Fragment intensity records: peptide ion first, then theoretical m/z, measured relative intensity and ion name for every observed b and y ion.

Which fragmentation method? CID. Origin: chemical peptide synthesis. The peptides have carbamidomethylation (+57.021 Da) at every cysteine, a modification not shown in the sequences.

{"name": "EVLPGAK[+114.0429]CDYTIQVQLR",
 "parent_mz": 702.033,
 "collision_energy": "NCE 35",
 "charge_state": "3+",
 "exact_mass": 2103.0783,
 "peaks": {"229.118": [11, "b2"], "288.203": [6, "y2"], "322.198": [2, "y5++"], "342.202": [13, "b3"], "378.740": [4, "y6++"], "416.262": [18, "y3"], "429.264": [4, "y7++"], "439.255": [3, "b4"], "485.245": [4, "b8++"], "496.277": [4, "b5"], "510.795": [3, "y8++"], "515.330": [31, "y4"], "542.758": [4, "b9++"], "567.314": [11, "b6"], "568.309": [5, "y9++"], "624.290": [5, "b10++"], "643.389": [54, "y5"], "648.324": [6, "y10++"], "674.814": [31, "b11++"], "731.356": [7, "b12++"], "756.473": [22, "y6"], "769.393": [24, "y11++"], "795.385": [11, "b13++"], "804.912": [7, "y12++"], "809.452": [2, "b7"], "833.422": [13, "y13++"], "844.919": [7, "b14++"], "857.520": [14, "y7"], "881.949": [100, "y14++"], "908.949": [5, "b15++"], "938.491": [35, "y15++"], "965.491": [4, "b16++"], "1020.584": [7, "y8"], "1348.620": [1, "b11"]}}

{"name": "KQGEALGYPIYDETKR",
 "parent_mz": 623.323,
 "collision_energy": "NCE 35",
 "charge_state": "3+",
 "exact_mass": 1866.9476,
 "peaks": {"222.116": [2, "b4++"], "257.161": [2, "b2"], "267.156": [1, "y4++"], "303.214": [2, "y2"], "324.669": [2, "y5++"], "404.262": [5, "y3"], "406.201": [19, "y6++"], "424.219": [4, "b8++"], "443.225": [1, "b4"], "462.743": [3, "y7++"], "472.745": [12, "b9++"], "511.269": [100, "y8++"], "514.262": [2, "b5"], "529.287": [3, "b10++"], "533.304": [12, "y4"], "592.801": [8, "y9++"], "610.819": [3, "b11++"], "627.346": [1, "b6"], "648.331": [23, "y5"], "668.333": [2, "b12++"], "677.854": [4, "y11++"], "684.367": [27, "b7"], "713.372": [10, "y12++"], "777.894": [3, "y13++"], "806.404": [57, "y14++"], "811.394": [80, "y6"], "847.431": [74, "b8"], "870.434": [80, "y15++"], "924.479": [16, "y7"], "1021.531": [49, "y8"], "1057.568": [9, "b10"], "1184.595": [2, "y9"], "1241.616": [4, "y10"], "1335.658": [1, "b12"]}}

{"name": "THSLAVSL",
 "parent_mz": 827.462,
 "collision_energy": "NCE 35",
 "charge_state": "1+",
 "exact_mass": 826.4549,
 "peaks": {"239.114": [2, "b2"], "326.146": [3, "b3"], "439.230": [4, "b4"], "502.324": [1, "y5"], "510.267": [27, "b5"], "589.356": [4, "y6"], "609.336": [100, "b6"], "696.367": [38, "b7"]}}

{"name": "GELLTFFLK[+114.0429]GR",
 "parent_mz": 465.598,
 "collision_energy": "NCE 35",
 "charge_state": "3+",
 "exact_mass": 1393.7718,
 "peaks": {"175.119": [1, "y1"], "187.071": [19, "b2"], "232.140": [9, "y2"], "237.643": [4, "y3++"], "294.185": [7, "y4++"], "300.155": [11, "b3"], "367.719": [12, "y5++"], "413.239": [6, "b4"], "441.253": [13, "y6++"], "474.278": [9, "y3"], "491.777": [24, "y7++"], "514.287": [2, "b5"], "548.319": [40, "y8++"], "582.327": [2, "b9++"], "587.362": [5, "y4"], "604.861": [100, "y9++"], "661.356": [3, "b6"], "734.431": [3, "y5"], "808.424": [2, "b7"], "881.499": [1, "y6"], "982.547": [1, "y7"]}}

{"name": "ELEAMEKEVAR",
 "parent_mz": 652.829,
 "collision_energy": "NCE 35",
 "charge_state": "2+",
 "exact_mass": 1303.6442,
 "peaks": {"246.156": [18, "y2"], "345.224": [27, "y3"], "372.177": [9, "b3"], "443.214": [18, "b4"], "467.245": [91, "y8++"], "474.267": [55, "y4"], "531.766": [100, "y9++"], "574.254": [9, "b5"], "588.308": [73, "y10++"], "602.362": [91, "y5"], "703.297": [18, "b6"], "731.405": [100, "y6"], "862.445": [91, "y7"], "933.482": [82, "y8"], "960.434": [9, "b8"], "1062.525": [45, "y9"], "1130.540": [9, "b10"]}}

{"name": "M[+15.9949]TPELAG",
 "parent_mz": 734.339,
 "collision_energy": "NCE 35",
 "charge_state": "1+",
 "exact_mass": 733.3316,
 "peaks": {"475.186": [7, "b4"], "486.256": [100, "y5"], "587.304": [3, "y6"], "588.270": [59, "b5"], "659.307": [74, "b6"]}}

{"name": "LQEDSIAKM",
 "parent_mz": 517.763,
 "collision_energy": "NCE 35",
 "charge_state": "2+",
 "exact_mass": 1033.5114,
 "peaks": {"150.058": [7, "y1"], "242.150": [34, "b2"], "278.153": [12, "y2"], "349.190": [11, "y3"], "371.193": [7, "b3"], "443.237": [22, "b8++"], "461.221": [8, "y8++"], "462.274": [17, "y4"], "486.219": [9, "b4"], "549.307": [10, "y5"], "573.251": [2, "b5"], "664.333": [16, "y6"], "686.336": [7, "b6"], "757.373": [18, "b7"], "793.376": [100, "y7"], "885.468": [20, "b8"], "921.435": [5, "y8"]}}

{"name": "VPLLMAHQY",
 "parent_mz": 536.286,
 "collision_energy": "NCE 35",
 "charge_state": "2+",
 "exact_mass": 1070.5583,
 "peaks": {"182.081": [5, "y1"], "197.128": [6, "b2"], "310.213": [13, "b3"], "325.142": [1, "y5++"], "381.720": [2, "b7++"], "423.297": [10, "b4"], "438.226": [3, "y7++"], "445.749": [24, "b8++"], "447.199": [8, "y3"], "486.752": [100, "y8++"], "518.236": [15, "y4"], "554.337": [5, "b5"], "625.374": [3, "b6"], "649.276": [32, "y5"], "762.433": [38, "b7"], "875.444": [20, "y7"], "890.492": [9, "b8"], "972.497": [6, "y8"]}}

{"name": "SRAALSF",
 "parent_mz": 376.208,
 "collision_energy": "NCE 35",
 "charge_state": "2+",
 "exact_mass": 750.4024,
 "peaks": {"166.086": [60, "y1"], "244.140": [4, "b2"], "253.118": [51, "y2"], "293.669": [6, "b6++"], "315.178": [3, "b3"], "366.202": [16, "y3"], "386.215": [11, "b4"], "499.299": [60, "b5"], "508.277": [5, "y5"], "586.331": [100, "b6"]}}

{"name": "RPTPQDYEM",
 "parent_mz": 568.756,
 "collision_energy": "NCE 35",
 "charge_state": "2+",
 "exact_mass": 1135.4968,
 "peaks": {"254.161": [22, "b2"], "279.101": [17, "y2"], "348.177": [2, "b6++"], "355.209": [18, "b3"], "429.709": [18, "b7++"], "442.164": [8, "y3"], "452.262": [3, "b4"], "494.230": [100, "b8++"], "557.191": [3, "y4"], "580.320": [16, "b5"], "695.347": [31, "b6"], "782.303": [17, "y6"], "858.410": [51, "b7"], "883.350": [15, "y7"], "987.453": [66, "b8"]}}

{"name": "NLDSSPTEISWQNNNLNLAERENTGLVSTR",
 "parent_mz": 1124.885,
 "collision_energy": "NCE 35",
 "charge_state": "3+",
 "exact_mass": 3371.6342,
 "peaks": {"363.199": [1, "y3"], "517.225": [2, "b5"], "566.807": [3, "y10++"], "631.328": [2, "y11++"], "632.373": [2, "y6"], "666.847": [9, "y12++"], "715.326": [1, "b7"], "723.389": [4, "y13++"], "733.420": [1, "y7"], "780.410": [11, "y14++"], "836.952": [3, "y15++"], "844.368": [3, "b8"], "847.463": [2, "y8"], "893.974": [6, "y16++"], "950.995": [9, "y17++"], "957.452": [8, "b9"], "976.506": [4, "y9"], "1008.017": [20, "y18++"], "1044.484": [6, "b10"], "1072.046": [21, "y19++"], "1165.086": [21, "y20++"], "1208.602": [82, "y21++"], "1230.564": [1, "b11"], "1265.144": [25, "y22++"], "1329.665": [10, "y23++"], "1358.622": [2, "b12"], "1371.142": [2, "b24++"], "1380.189": [4, "y24++"], "1399.652": [2, "b25++"], "1428.715": [100, "y25++"], "1456.194": [1, "b26++"], "1472.665": [27, "b13"], "1505.729": [2, "b27++"], "1515.747": [23, "y27++"], "1573.261": [29, "y28++"]}}